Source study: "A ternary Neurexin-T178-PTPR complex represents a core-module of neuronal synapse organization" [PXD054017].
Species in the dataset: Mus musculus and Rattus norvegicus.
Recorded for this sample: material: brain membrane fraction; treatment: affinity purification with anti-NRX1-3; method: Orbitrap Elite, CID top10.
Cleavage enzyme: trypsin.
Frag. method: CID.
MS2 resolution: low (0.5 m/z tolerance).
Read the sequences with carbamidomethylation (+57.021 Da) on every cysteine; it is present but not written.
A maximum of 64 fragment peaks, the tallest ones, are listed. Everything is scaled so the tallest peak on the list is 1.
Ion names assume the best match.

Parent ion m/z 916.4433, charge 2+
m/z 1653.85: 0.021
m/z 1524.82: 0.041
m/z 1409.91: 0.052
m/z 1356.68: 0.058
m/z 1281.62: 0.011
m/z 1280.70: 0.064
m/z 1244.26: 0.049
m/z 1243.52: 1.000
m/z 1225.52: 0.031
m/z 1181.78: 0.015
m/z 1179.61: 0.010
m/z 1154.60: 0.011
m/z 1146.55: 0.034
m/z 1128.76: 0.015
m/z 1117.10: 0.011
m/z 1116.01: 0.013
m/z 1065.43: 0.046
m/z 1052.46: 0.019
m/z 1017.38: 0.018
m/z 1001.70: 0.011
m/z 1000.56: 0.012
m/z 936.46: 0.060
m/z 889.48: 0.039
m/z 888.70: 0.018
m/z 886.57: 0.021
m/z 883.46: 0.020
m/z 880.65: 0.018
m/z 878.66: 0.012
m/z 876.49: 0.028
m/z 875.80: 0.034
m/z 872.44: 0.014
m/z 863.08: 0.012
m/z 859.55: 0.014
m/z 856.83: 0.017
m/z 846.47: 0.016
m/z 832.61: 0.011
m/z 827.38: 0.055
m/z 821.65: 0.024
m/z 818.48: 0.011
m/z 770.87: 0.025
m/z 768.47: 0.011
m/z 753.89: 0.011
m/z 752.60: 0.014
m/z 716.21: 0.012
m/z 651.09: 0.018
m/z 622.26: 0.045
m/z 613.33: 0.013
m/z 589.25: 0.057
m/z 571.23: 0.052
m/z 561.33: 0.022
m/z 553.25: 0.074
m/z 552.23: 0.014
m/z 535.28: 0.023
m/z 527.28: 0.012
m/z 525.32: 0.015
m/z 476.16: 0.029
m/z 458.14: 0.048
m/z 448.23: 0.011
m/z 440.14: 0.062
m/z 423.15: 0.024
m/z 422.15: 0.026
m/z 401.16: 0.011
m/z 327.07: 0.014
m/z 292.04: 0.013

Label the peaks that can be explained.
936.46 [y7]; 1146.55 [y9 +PI]; 1243.52 [y10 +P]; 622.26 [y10²⁺]; 1356.68 [y11 +I]; 476.16 [b5]; 589.25 [b6 +I]; 1280.70 [b12]; 1409.91 [b13 +E]; 1524.82 [b14 +D]; 1653.85 [b15 +E]; 1225.52 [y10-H2O]; 458.14 [b5-H2O]; 571.23 [b6-H2O]; 561.33 [a6]; 1281.62 [b12 isotope]

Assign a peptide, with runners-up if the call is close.
STSSLIPPIREVEDEC
ID confidence: firm, 99%
Close rivals: none in contention

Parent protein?
Calcium-activated potassium channel alpha subunit (Kcnma, Q8CF84, Rattus norvegicus), residues 63 to 78; number of other genes with the same peptide: 3.

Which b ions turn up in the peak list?
b5, b6, b12, b13, b14 and b15.